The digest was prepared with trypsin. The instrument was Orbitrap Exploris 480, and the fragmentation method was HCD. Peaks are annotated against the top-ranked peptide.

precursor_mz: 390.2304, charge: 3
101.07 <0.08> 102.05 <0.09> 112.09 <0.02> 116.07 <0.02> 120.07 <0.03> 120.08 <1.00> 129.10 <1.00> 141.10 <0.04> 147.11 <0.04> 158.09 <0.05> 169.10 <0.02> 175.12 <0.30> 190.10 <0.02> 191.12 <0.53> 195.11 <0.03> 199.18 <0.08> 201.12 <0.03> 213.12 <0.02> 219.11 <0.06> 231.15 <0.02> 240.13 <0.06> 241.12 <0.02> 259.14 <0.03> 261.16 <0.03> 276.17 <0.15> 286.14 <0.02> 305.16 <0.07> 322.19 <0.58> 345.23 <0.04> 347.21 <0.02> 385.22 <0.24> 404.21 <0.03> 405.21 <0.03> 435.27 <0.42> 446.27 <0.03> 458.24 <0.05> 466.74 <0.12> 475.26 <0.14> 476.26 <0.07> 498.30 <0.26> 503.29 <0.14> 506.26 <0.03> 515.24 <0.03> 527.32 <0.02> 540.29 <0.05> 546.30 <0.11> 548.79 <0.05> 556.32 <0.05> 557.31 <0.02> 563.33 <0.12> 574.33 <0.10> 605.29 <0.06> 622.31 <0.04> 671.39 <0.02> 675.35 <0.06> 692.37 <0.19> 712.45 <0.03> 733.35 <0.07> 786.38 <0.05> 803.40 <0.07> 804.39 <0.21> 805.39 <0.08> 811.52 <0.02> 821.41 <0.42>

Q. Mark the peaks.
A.
immonium R-NH3: 112.09
y1-NH3: 158.09
y1: 175.12
y3: 345.23
b3: 385.22
y4: 446.27
b4: 498.30
y5: 503.29
y6-H2O: 556.32
y6-NH3: 557.31
y6: 574.33
y7: 671.39

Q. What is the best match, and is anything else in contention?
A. RLDIPAGTAVR 99%
Likely interfering peptide: AFKEEQIFR [z=3] - b2 219.11, y2 322.19, b3 347.21, y3 435.27, y4 563.33, b5 605.29, y5 692.37, b6 733.35, y6 821.41